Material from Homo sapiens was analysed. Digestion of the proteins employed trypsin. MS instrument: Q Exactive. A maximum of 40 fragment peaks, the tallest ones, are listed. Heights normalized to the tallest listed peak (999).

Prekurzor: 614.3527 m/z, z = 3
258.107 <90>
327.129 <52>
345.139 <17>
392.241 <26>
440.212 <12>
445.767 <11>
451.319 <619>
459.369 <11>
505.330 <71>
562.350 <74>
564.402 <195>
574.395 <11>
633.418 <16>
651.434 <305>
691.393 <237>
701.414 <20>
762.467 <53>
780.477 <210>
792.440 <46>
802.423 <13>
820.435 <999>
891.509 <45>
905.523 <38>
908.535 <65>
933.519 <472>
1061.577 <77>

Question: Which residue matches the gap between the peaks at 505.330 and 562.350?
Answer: The gap equals 57.020 and corresponds to glycine (G), which has a residue mass of 57.021.

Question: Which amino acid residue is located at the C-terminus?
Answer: K (lysine).

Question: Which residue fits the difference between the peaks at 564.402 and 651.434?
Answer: It works out to 87.032, which fits serine (S) (residue mass 87.032).

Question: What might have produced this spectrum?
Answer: (tmtpro)-SLGEEIQESLK(tmtpro)
Reliability: 0.99
Next best: none close

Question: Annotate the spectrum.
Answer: b5 at 820.435; y1 at 451.319; b6 at 933.519; y3 at 651.434; b4 at 691.393; y4 at 780.477; y2 at 564.402; int. QE at 258.107; b7 at 1061.577; b3 at 562.350; b2 at 505.330; y5 at 908.535; y4-H2O at 762.467; int. QES-H2O at 327.129; a5 at 792.440; y5-NH3 at 891.509; a6 at 905.523; int. QES at 345.139; y3-H2O at 633.418; b5-H2O at 802.423; y5-H2O^2+ at 445.767

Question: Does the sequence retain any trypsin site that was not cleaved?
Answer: No.